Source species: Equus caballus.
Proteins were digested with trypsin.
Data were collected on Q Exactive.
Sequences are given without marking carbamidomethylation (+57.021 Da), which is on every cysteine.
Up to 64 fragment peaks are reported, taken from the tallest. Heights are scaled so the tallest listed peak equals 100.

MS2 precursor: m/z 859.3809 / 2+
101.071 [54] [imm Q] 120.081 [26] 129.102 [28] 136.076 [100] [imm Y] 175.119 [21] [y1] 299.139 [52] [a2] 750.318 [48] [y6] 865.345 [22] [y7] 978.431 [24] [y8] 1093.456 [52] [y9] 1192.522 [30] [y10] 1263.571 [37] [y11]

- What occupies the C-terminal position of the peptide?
  Arginine (R).

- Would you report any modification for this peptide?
  Modifications to report: none.

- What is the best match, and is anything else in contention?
  1. YYQAVDLDECASQR (99%)

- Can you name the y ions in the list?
  y1, y6, y7, y8, y9, y10 and y11.

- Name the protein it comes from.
  Complement C1r subcomponent (C1R, F6Z5L1), residues 138 to 151.

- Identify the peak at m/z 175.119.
  m/z 175.119 represents y1, namely the last residue (R), charge 1+.